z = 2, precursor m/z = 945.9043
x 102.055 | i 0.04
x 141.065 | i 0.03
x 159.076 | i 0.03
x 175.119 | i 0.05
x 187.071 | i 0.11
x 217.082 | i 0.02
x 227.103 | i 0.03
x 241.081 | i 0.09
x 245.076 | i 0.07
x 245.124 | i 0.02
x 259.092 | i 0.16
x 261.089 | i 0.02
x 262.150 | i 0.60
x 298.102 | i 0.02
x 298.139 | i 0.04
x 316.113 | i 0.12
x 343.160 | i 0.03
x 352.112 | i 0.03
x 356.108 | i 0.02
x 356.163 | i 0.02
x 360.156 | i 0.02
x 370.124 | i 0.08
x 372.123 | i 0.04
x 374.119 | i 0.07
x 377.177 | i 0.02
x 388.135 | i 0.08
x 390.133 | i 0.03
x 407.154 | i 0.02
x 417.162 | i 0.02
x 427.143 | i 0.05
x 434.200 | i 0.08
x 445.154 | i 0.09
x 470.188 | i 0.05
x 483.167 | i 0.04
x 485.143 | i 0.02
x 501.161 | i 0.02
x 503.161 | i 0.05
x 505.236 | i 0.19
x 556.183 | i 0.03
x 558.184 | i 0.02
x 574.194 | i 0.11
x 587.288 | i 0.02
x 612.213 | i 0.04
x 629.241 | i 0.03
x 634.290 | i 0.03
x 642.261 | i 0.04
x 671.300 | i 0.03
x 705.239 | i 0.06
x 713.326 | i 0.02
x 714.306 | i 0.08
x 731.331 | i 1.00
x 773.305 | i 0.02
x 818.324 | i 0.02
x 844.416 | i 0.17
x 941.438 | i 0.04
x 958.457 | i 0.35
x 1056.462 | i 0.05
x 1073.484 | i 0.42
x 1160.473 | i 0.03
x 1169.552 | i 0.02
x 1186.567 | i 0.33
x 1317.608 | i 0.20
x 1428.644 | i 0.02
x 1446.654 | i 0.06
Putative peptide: ADEEEMLDNLPEAGDSR, probability 99%
Modifications: none; Theoretical neutral mass: 1889.7949 Da; Share of listed intensity explained: 93%; Bonds covered: 14 of 16; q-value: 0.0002
Peaks accounted for: imm(E) 102.055; a2 159.076; y1 175.119; b2 187.071; int(DE-CO) 217.082; int(PE) 227.103; int(EE-H2O) 241.081; int(DE) 245.076; y2-NH3 245.124; int(EE) 259.092; int(EM) 261.089; y2 262.150; b3-H2O 298.102; int(PEA) 298.139; b3 316.113; int(LDN) 343.160; int(DEE-H2O) 356.108; int(MLD) 360.156; int(EEE-H2O) 370.124; int(EEM-H2O) 372.123; int(DEE) 374.119; y3 377.177; int(EEE) 388.135; int(EEM) 390.133; a4 417.162; b4-H2O 427.143; y4 434.200; b4 445.154; int(PEAGD) 470.188; int(DEEE) 503.161; y5 505.236; b5-H2O 556.183; b5 574.194; b6 705.239; y7-H2O 713.326; y7-NH3 714.306; y7 731.331; b7 818.324; y8 844.416; y9-NH3 941.438; y9 958.457; y10-NH3 1056.462; y10 1073.484; b10 1160.473; y11-NH3 1169.552; y11 1186.567; y12 1317.608; y13-H2O 1428.644; y13 1446.654

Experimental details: The data also served to build spectral libraries for DIA and PRM assays of SARS-CoV-2 proteins. Digested with trypsin. What were the spectra measured on? Orbitrap Fusion Lumos.